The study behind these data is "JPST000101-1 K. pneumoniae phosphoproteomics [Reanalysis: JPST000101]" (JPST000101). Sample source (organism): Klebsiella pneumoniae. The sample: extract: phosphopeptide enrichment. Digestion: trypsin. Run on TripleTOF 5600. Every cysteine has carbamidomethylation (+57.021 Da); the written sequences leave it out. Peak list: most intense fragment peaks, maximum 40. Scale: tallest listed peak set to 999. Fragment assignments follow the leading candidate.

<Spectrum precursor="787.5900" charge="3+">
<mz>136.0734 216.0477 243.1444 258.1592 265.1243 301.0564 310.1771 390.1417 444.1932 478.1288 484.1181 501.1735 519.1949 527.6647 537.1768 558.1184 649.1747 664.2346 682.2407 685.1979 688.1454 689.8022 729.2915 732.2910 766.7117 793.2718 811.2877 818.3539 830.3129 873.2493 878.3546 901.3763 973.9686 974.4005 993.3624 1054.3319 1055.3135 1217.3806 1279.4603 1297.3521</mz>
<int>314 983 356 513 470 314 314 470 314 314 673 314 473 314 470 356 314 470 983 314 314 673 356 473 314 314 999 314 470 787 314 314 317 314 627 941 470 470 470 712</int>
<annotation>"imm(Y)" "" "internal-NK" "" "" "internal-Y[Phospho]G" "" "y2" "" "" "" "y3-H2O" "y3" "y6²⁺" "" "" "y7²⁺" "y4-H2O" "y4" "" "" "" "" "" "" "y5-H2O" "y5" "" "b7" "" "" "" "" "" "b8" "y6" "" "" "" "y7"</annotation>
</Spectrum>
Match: ASNKY[Phospho]GEYAY[Phospho]Y[Phospho]EYEY[Phospho]K (prob. 30%); else ASNKY[Phospho]GEY[Phospho]AYY[Phospho]EYEY[Phospho]K (prob. 30%); else AS[Phospho]NKYGEYAY[Phospho]Y[Phospho]EYEY[Phospho]K (prob. 15%); else AS[Phospho]NKYGEY[Phospho]AYY[Phospho]EYEY[Phospho]K (prob. 10%)
The fragments leave the site open.
Observed mass: 2359.748 Da